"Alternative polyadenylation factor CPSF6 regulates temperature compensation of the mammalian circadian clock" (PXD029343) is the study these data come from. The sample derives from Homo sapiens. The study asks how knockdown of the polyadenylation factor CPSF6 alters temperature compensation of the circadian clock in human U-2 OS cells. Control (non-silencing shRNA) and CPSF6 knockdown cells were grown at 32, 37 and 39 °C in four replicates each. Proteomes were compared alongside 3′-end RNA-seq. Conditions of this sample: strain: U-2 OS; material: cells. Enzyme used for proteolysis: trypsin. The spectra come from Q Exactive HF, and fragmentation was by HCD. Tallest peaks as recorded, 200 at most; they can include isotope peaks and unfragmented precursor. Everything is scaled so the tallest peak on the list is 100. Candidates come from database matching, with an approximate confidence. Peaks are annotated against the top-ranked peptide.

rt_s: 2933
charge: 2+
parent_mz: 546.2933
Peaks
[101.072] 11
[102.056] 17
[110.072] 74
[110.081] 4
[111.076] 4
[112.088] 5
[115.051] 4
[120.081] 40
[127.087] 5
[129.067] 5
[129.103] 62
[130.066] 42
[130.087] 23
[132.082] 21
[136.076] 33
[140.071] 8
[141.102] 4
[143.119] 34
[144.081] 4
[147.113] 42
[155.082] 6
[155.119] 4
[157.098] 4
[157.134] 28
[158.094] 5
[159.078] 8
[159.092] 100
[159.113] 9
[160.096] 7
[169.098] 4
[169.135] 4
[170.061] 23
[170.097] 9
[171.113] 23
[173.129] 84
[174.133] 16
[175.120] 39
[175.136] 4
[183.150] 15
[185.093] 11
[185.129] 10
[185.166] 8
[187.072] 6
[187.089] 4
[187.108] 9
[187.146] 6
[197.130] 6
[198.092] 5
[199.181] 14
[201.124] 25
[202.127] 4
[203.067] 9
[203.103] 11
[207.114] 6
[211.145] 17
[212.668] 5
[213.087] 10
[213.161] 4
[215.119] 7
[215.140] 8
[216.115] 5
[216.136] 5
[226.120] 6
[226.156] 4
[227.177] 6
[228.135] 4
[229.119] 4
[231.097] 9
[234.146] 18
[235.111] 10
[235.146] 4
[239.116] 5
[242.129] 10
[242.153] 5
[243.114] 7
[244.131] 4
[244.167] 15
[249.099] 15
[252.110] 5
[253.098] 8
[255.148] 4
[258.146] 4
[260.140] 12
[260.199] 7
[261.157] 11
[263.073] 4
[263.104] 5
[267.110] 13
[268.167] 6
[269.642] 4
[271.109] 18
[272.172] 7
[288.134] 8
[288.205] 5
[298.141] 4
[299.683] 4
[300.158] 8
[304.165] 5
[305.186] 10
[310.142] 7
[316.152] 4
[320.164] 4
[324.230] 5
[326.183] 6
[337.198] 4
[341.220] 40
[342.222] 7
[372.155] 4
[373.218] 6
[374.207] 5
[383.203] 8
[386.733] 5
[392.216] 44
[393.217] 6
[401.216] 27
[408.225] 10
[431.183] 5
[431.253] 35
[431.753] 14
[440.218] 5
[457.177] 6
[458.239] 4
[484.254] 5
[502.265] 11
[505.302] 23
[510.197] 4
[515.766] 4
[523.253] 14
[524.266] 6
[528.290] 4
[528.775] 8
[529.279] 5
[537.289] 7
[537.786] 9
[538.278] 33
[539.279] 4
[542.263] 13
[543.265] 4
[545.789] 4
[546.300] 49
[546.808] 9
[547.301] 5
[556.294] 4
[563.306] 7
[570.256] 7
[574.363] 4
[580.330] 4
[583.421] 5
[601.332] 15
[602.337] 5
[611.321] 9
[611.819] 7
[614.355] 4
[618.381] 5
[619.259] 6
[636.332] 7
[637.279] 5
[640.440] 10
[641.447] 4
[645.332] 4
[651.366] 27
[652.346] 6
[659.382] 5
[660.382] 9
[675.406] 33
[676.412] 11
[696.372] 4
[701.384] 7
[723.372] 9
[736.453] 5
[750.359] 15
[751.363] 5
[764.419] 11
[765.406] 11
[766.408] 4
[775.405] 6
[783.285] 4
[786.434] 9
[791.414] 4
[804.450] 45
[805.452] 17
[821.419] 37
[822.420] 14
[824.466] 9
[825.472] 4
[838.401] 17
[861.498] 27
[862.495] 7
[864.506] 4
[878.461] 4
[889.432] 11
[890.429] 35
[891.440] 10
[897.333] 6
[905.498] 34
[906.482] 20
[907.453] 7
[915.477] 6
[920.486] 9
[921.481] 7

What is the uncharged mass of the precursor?
1090.572 Da; that is (m/z − 1.00728) times 2.

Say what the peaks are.
imm(E) = 102.056, y1-H2O+ = 129.103, y1-NH3+ = 130.087, y1+ = 147.113, imm(W) = 159.092, imm(W) iso1 = 160.096, y2-H2O+ = 216.136, y2+ = 234.146, a2+ = 260.140, b2+ = 288.134, internal EGL = 300.158, y3+ = 305.186, y4-H2O+ = 374.207, y4+ = 392.216, y4+ iso1 = 393.217, y5+ = 505.302, prec-H2O++ = 537.289, prec-H2O++ iso1 = 537.786, y6+ = 618.381, y7+ = 675.406, y7+ iso1 = 676.412, y8-H2O+ = 786.434, y8+ = 804.450, y8+ iso1 = 805.452, y9+ = 905.498

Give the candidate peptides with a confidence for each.
WTEGLISASK (almost certain)
Another precursor seems to contribute: HNEETGDNVGPLIIK (3+, m/z 545.96): b2+ = 252.110, y2+ = 260.199, b4+ = 510.197, y5+ = 583.421, y6+ = 640.440, b8+ = 897.333